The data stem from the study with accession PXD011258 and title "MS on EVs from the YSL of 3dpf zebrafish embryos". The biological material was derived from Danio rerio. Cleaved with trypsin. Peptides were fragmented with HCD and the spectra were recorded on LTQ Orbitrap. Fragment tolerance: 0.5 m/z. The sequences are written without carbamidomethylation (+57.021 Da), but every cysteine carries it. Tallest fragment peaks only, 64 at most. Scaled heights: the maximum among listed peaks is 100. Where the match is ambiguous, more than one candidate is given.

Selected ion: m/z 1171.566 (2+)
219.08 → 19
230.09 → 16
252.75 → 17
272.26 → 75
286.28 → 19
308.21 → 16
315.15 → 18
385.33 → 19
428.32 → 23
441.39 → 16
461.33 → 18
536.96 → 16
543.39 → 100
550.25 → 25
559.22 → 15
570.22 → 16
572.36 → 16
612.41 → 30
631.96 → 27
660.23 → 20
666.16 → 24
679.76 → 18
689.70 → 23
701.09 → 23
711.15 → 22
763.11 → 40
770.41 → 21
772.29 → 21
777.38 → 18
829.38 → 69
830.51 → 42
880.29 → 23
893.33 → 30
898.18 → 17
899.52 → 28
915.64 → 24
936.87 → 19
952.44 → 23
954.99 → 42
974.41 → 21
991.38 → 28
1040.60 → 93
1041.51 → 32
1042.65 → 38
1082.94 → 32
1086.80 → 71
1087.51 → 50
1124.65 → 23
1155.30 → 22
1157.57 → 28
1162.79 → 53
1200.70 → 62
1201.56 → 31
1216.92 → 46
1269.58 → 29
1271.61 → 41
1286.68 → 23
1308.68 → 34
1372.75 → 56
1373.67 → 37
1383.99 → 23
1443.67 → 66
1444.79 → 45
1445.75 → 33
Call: GLPCGLDSVATACPNPPSYIPR
Match probability: 0.99
Cleavages seen: 10 of 21
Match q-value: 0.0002
Protein match: glucuronosyltransferase (ugt1b7, D3XD69)
Protein positions: 189-210
Taxon: Danio rerio
Measured neutral mass: 2341.117 Da
Order not fixed by the main ion series: G1-L2, P3-C4, G5-V9, P14-N15, P16-Y19, P21-R22
Fragment annotation:
y2 +PR	272.26
y3 +I	385.33
y7	829.38
y9 +PN	1040.60
y10 +C	1200.70
y11 +A	1271.61
y12 +T	1372.75
y13 +A	1443.67
y20++	1086.80
b4	428.32
b9	899.52
b10-H2O	952.44
b12-H2O	1124.65
parent-H2O++	1162.79
y7 isotope	830.51
y9 isotope	1041.51
y10 isotope	1201.56
y12 isotope	1373.67
y13 isotope	1444.79